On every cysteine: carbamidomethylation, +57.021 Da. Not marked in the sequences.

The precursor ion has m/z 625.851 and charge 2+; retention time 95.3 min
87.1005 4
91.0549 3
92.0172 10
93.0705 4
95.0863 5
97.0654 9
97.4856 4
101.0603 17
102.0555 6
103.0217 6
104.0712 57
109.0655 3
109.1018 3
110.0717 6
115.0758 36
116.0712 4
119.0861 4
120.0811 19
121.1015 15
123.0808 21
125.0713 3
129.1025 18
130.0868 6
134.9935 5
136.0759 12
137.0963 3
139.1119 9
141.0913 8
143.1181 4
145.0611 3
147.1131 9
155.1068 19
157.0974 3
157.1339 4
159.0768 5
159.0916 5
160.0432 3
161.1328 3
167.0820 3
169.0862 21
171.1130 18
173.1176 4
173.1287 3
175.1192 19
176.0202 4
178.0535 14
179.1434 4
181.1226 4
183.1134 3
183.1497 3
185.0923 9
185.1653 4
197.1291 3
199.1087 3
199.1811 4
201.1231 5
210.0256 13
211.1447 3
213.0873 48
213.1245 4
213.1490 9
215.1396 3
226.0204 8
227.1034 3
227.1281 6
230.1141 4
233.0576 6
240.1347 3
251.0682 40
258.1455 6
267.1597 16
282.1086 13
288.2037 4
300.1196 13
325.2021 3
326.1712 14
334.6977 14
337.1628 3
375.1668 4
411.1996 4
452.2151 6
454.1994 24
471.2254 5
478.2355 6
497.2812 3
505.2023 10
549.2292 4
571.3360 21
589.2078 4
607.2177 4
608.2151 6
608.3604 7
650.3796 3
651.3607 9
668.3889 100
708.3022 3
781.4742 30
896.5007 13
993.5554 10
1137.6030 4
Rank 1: LGSPDLPPWLR (0.99)
Mods: none
Monoisotopic mass: 1249.6819 Da
Backbone bonds with an ion: 9 of 10
Measured neutral mass: 1249.687 Da
Residues the ladder does not order: P8-W9
Interpreted peaks: 143.1181 (a2), 159.0916 (imm W), 171.1130 (b2), 175.1192 (y1), 240.1347 (b3-H2O), 258.1455 (b3), 282.1086 (SPD-H2O internal), 288.2037 (y2), 300.1196 (SPD internal), 326.1712 (PDL internal), 334.6977 (y5^2), 452.2151 (b5-H2O), 497.2812 (y8^2), 571.3360 (y4), 651.3607 (y5-NH3), 668.3889 (y5), 781.4742 (y6), 896.5007 (y7), 993.5554 (y8), 1137.6030 (y10)

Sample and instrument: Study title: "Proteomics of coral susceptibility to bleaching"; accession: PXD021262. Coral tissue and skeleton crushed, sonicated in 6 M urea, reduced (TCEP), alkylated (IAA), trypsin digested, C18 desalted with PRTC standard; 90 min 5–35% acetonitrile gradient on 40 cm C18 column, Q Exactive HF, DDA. Sample conditions: organism: Montipora capitata; material: coral tissue and skeletal matrix. The sample was digested using trypsin. Which fragmentation method? HCD.